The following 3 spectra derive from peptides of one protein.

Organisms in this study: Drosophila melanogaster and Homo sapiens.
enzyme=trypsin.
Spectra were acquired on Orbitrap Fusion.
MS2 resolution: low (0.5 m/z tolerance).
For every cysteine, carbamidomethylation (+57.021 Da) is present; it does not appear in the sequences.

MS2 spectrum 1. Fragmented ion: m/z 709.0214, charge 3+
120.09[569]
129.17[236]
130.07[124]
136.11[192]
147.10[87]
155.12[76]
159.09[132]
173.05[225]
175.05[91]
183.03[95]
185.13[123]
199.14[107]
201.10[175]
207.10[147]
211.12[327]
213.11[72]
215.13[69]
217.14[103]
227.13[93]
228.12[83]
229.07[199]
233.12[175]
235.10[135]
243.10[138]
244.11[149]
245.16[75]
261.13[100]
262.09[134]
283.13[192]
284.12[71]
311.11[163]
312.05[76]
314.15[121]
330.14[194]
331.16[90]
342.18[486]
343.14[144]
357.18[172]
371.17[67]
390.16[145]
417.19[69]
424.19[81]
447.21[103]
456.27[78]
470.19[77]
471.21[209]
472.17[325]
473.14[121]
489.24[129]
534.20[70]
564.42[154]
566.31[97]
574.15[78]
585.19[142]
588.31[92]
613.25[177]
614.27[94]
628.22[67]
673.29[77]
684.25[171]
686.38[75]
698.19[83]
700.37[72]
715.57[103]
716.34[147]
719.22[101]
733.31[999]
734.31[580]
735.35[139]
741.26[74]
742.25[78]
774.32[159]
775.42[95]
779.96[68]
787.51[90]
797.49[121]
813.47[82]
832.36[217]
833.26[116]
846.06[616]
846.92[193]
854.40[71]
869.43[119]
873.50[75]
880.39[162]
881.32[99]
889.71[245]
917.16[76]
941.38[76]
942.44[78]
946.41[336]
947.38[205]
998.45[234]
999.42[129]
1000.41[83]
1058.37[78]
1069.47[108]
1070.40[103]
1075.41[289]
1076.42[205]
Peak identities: 147.10 y(1) +K, 262.09 y(2) +D, 390.16 y(3) +K, 489.24 y(4) +V, 588.31 y(5) +V, 774.32 y(6) +W, 566.31 y(9)²⁺ +EDI, 797.49 y(13)²⁺, 846.06 y(14)²⁺ +P, 889.71 y(15)²⁺ +S, 998.45 y(17)²⁺ +AF, 201.10 b(2) +EA, 244.11 y(2)-H2O, 183.03 b(2)-H2O, 330.14 b(3)-H2O, 417.19 b(4)-H2O, 173.05 a(2), 120.09 immonium F, 136.11 immonium Y, 159.09 immonium W, 775.42 y(6)+i
Top hit: EAFSPYGEIEDIWVVKDK [0.99]

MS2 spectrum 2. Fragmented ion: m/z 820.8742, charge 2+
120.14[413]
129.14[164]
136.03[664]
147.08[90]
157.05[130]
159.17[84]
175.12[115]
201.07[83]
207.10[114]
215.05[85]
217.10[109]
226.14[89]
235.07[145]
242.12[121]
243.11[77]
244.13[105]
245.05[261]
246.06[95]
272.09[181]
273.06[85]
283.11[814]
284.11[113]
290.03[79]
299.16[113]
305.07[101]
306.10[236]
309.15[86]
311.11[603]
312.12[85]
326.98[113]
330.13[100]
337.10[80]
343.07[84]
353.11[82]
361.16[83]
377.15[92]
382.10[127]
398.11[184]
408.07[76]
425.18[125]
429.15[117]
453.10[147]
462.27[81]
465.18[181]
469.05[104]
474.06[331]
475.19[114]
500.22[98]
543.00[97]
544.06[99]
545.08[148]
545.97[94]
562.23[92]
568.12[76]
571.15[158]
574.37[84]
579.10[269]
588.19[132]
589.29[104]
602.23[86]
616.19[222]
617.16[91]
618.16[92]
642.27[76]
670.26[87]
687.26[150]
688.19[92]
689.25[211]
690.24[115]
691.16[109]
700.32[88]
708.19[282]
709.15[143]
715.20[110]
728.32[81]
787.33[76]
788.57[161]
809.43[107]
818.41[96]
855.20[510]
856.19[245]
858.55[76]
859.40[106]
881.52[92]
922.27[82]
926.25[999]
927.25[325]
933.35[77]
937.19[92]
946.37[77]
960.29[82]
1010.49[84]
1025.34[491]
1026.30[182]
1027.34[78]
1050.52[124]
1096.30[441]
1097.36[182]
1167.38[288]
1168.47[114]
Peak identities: 147.08 y(1) +K, 305.07 y(3) +SA, 465.18 y(4) +C, 579.10 y(5) +N, 708.19 y(6) +E, 855.20 y(7) +F, 926.25 y(8) +A, 1025.34 y(9) +V, 1096.30 y(10) +A, 1167.38 y(11) +A, 311.11 b(2) +FY, 474.06 b(3) +Y, 545.08 b(4) +A, 616.19 b(5) +A, 715.20 b(6) +V, 933.35 b(8) +AF, 283.11 a(2), 588.19 a(5), 687.26 a(6), 136.03 immonium Y, 475.19 b(3)+i, 617.16 b(5)+i, 709.15 y(6)+i, 856.19 y(7)+i, 927.25 y(8)+i, 1026.30 y(9)+i, 1097.36 y(10)+i, 1168.47 y(11)+i
Top hit: FYYAAVAFENCSAK [0.99]

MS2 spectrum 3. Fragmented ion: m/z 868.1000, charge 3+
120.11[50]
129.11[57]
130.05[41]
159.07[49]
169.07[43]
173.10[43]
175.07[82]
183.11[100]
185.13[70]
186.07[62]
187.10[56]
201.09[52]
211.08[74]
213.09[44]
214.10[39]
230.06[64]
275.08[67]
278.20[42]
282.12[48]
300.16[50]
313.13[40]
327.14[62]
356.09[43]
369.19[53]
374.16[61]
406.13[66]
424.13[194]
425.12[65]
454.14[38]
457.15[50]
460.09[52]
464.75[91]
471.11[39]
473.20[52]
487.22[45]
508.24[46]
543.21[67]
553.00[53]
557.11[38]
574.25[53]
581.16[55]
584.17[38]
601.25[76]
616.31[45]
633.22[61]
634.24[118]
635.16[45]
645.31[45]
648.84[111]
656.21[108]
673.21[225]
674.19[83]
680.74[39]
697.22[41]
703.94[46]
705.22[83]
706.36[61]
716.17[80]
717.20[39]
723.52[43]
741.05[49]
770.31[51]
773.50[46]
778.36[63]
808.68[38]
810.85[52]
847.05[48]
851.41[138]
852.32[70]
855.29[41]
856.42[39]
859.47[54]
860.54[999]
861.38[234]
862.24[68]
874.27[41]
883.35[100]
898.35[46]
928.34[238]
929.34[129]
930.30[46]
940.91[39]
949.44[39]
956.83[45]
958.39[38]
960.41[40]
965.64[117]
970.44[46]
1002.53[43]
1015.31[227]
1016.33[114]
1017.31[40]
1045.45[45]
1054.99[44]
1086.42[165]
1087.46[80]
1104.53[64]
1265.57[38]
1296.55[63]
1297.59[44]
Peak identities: 175.07 y(1) +R, 374.16 y(3) +AQ, 473.20 y(4) +V, 601.25 y(5) +Q, 716.17 y(6) +D, 928.34 y(8) +PD, 464.75 y(8)²⁺, 1015.31 y(9) +S, 1086.42 y(10) +A, 1296.55 y(12) +PL, 648.84 y(12)²⁺, 860.54 y(16)²⁺, 965.64 y(18)²⁺ +PL, 300.16 b(3) +DAI, 460.09 b(4) +C, 574.25 b(5) +N, 673.21 b(6) +V, 770.31 b(7) +P, 883.35 b(8) +L, 356.09 y(3)-H2O, 851.41 y(16)-H2O²⁺, 557.11 b(5)-NH3, 656.21 b(6)-NH3, 159.07 a(2), 674.19 b(6)+i, 717.20 y(6)+i, 929.34 y(8)+i, 1016.33 y(9)+i, 1087.46 y(10)+i, 1297.59 y(12)+i
Top hit: DAICNVPLPPTQPLASPDDQVAQR [0.99]

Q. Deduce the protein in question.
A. RE70333p (cg1316, Q9VZE4, Drosophila melanogaster).

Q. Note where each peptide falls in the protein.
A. EAFSPYGEIEDIWVVKDK (45-62), FYYAAVAFENCSAK (173-186), DAICNVPLPPTQPLASPDDQVAQR (360-383).

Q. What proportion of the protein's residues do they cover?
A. The peptides cover 56 of the 470 residues, i.e. 12%.